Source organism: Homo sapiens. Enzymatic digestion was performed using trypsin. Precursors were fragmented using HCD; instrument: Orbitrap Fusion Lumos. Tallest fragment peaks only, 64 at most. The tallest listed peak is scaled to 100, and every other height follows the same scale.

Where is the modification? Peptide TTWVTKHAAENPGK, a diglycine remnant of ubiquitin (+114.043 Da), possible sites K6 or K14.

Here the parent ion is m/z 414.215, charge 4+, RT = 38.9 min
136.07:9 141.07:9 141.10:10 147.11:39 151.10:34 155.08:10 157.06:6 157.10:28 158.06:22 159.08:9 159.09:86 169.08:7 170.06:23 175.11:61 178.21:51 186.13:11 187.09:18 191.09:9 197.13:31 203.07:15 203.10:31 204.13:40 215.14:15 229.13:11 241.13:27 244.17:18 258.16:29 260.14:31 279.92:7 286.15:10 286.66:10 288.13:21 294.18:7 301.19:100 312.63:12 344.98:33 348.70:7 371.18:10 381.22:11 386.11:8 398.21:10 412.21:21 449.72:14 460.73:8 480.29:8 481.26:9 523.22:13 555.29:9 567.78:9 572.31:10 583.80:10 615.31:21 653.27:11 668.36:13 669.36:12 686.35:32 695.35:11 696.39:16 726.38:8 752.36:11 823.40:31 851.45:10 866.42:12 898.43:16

Ion evidence (y1 at 147.11, y2 at 204.13 and y3 at 301.19) fits K6, not K14. K6 carries the modification: TTWVTK(+114.04)HAAENPGK.

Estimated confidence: near certain
Assignments:
y1 147.11
y3^2+ 151.10
int(PG) 155.08
W immonium 159.09
a2 175.11
y2-H2O 186.13
b2 203.10
y2 204.13
int(WV-CO) 258.16
int(TW-CO) 260.14
int(WV) 286.15
int(TW) 288.13
y3 301.19
y10^2+ 583.80
y6 615.31
y7 686.35
y8 823.40